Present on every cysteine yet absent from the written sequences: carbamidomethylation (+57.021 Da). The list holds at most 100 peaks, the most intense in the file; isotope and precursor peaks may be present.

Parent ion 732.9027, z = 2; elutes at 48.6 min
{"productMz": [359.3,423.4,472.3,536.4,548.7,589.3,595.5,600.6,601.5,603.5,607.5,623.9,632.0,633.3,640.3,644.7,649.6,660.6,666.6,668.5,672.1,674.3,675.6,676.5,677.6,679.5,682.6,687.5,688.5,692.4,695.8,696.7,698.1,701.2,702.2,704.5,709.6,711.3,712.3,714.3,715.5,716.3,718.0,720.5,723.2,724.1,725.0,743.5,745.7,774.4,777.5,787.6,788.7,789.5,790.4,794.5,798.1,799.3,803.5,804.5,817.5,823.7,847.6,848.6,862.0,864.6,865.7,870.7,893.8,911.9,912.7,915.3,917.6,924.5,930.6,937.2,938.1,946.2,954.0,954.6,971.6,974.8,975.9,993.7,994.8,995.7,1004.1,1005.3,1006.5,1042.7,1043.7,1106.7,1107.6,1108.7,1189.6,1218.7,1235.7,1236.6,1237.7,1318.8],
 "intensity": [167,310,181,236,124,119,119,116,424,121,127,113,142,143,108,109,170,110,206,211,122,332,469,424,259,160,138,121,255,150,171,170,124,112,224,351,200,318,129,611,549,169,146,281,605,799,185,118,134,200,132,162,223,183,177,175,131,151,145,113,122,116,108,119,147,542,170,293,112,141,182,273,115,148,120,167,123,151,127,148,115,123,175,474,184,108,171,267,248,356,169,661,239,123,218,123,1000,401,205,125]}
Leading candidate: TKELEQSLLFEK
Probability correct: 99%
Formula: C66H109N15O22
Calculated monoisotopic mass: 1463.7872 Da
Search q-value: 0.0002
Protein: CAP-GLY domain containing linker protein 1 (Clip1, F8WIA1)
Measured neutral mass: 1463.791 Da
Order not fixed by the main ion series: Q6-S7, F10-E11
Annotation: 359.3 -> b3, 423.4 -> y3, 472.3 -> b4, 536.4 -> y4, 601.5 -> b5, 649.6 -> y5, 682.6 -> y11^2, 724.1 -> precursor-H2O^2, 847.6 -> y7-NH3, 864.6 -> y7, 865.7 -> y7+i, 993.7 -> y8, 994.8 -> y8+i, 1042.7 -> b9, 1043.7 -> b9+i, 1106.7 -> y9, 1107.6 -> y9+i, 1218.7 -> y10-NH3, 1235.7 -> y10, 1236.6 -> y10+i, 1318.8 -> b11

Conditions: Material from Mus musculus was analysed. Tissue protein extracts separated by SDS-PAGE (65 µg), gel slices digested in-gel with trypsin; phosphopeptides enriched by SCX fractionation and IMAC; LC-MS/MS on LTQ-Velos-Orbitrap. The sample: run type: fraction series; material: brain; extract: whole proteome, in-gel tryptic digest; fraction: 3. Enzymatic digestion was performed using trypsin. The peptide ions were fragmented by CID. Fragment m/z values are accurate only to about 0.5.